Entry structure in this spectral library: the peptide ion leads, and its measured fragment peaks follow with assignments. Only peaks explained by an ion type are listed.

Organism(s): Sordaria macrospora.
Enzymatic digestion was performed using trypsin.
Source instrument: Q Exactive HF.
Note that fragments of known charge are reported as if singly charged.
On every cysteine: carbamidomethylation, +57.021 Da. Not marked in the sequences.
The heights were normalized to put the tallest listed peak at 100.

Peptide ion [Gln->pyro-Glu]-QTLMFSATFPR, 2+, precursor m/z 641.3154
104.05:84.5 = imm(M)
120.08:55.5 = imm(F)
175.12:51.0 = y1
272.17:73.6 = y2
308.16:68.3 = b3-H2O
326.17:74.6 = b3
457.21:19.0 = b4
678.36:100.0 = y6
825.43:77.3 = y7
Confidence: near certain

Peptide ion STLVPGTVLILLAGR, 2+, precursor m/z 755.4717
155.08:3.3 = int PG
161.09:2.0 = a2
171.08:11.3 = b2-H2O
175.12:3.5 = y1
185.17:7.2 = int LV-CO
189.09:9.7 = b2
213.16:1.8 = int LV
215.14:1.8 = int TL
232.14:2.5 = y2
238.12:2.6 = int PGT-H2O
240.14:1.5 = int GTV-H2O
256.13:4.5 = int PGT
258.15:1.4 = int GTV
284.16:98.8 = b3-H2O
302.17:34.7 = b3
355.20:2.8 = int VPGT
373.25:6.4 = a4
383.23:1.3 = b4-H2O
401.24:5.0 = b4
416.26:4.4 = y4
468.28:3.5 = int PGTVL
529.34:7.1 = y5
581.37:2.4 = int PGTVLI
642.43:8.3 = y6
854.58:3.4 = y8
955.63:2.1 = y9
1012.65:4.3 = y10
1091.69:2.5 = y11-H2O
1109.71:100.0 = y11
1208.77:3.1 = y12
Confidence: near certain

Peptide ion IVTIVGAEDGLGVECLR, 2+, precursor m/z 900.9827
129.07:3.8 = int GA
175.12:22.3 = y1
185.16:65.7 = a2
187.14:43.2 = int TI-CO
197.13:5.3 = int TI-H2O
201.12:10.3 = int VT
213.16:76.8 = b2
215.14:40.3 = int TI
270.18:12.2 = int IVG
296.20:96.6 = b3-H2O
314.21:85.9 = b3
399.30:16.7 = a4
409.28:40.0 = b4-H2O
413.28:14.1 = int VTIV
427.29:24.9 = b4
448.23:15.2 = y3
577.28:16.9 = y4
733.37:33.5 = y6
903.47:65.1 = y8
1018.50:18.1 = y9
1147.53:14.7 = y10
1218.56:10.3 = y11
1275.60:100.0 = y12
1374.66:42.4 = y13
Confidence: near certain

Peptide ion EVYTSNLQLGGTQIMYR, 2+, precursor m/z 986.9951
136.08:80.1 = imm(Y)
175.12:39.0 = y1
201.12:31.9 = a2
202.08:4.1 = int SN
211.11:6.2 = b2-H2O
229.12:38.0 = b2
237.12:6.5 = int YT-CO
247.11:6.1 = int YT-H2O
265.12:15.5 = int YT
338.18:17.3 = y2
374.17:4.4 = b3-H2O
392.18:6.7 = b3
416.22:5.8 = int TSNL
469.23:25.5 = y3
475.22:16.8 = b4-H2O
562.25:6.8 = b5-H2O
582.31:6.0 = y4
677.27:4.0 = b6-NH3
710.37:5.1 = y5
789.38:6.0 = b7-H2O
811.41:3.8 = y6
868.43:17.2 = y7
925.45:100.0 = y8
1038.53:58.4 = y9
1166.60:32.4 = y10
1279.67:12.6 = y11
1480.76:5.5 = y13
Confidence: near certain

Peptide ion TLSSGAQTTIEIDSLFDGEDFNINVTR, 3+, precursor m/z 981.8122
203.07:5.5 = int DS
215.14:33.2 = b2
225.12:5.5 = int IE-H2O
229.12:6.0 = int ID
230.11:5.3 = int QT
235.11:10.3 = int FD-CO
243.14:10.1 = int IE
259.14:8.1 = y2-NH3
263.10:11.4 = int FD
276.17:72.4 = y2
298.14:30.2 = int IDS-H2O
302.10:10.4 = int DGE
302.17:5.5 = b3
316.15:11.8 = int IDS
340.15:10.6 = int EID-H2O
358.16:6.0 = int EID
371.19:6.0 = b4-H2O
375.24:21.7 = y3
463.22:5.7 = int DSLF
472.25:7.8 = y4-NH3
489.28:100.0 = y4
499.25:14.9 = b6-H2O
517.26:4.8 = b6
602.36:30.2 = y5
627.31:10.9 = b7-H2O
645.32:8.9 = b7
716.41:45.9 = y6
728.35:15.7 = b8-H2O
746.37:12.4 = b8
829.41:11.7 = b9-H2O
846.45:5.6 = y7-NH3
863.48:51.0 = y7
942.49:18.7 = b10-H2O
960.51:8.9 = b10
978.50:58.6 = y8
1071.54:8.6 = b11-H2O
1089.54:25.8 = b11
1107.54:11.0 = y9
1164.57:66.3 = y10
1262.56:7.9 = y11-NH3
1279.59:52.9 = y11
1409.63:7.1 = y12-NH3
1426.67:38.0 = y12
Confidence: near certain